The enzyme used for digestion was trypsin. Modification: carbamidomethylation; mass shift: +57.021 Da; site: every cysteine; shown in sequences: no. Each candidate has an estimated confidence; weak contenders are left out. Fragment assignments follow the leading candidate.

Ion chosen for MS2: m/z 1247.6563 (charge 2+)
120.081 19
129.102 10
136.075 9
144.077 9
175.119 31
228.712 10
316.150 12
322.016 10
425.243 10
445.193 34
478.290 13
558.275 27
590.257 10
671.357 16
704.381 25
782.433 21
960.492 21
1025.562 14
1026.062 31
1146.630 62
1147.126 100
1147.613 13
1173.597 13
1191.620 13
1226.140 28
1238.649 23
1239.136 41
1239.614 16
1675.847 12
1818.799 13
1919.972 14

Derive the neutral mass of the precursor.
2493.298 Da; that is (m/z − 1.00728) times 2.

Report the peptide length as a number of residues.
It contains 21 residues.

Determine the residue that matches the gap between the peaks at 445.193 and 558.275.
The peaks are 113.082 apart, matching leucine or isoleucine (L/I) with residue mass 113.084.

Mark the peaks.
y1 175.119 | y3 478.290 | y5 704.381 | y13 2+ 782.433 | y17 2+ 1025.562 | y19 2+ 1146.630 | b3 316.150 | b4 445.193 | b5 558.275 | b6 671.357 | y8-NH3 960.492 | y16-NH3 1919.972 | b10-H2O 1173.597 | p-H2O 2+ 1238.649 | p-NH3 2+ 1239.136 | imm F 120.081 | y17 2+ isotope 1026.062 | y19 2+ isotope 1147.126

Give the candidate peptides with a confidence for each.
SDIEILMEFLLNVTTAPEFRR
ID confidence: 99%

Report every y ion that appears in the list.
y1, y3, y5, y13, y17 and y19.

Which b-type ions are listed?
b3, b4, b5 and b6.

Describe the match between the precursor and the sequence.
Theoretical m/z = 1247.6541, thus error = +1.7 ppm.

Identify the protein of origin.
Cytochrome b-c1 complex subunit 2, mitochondrial (Uqcrc2, Q9DB77), residues 128 to 148.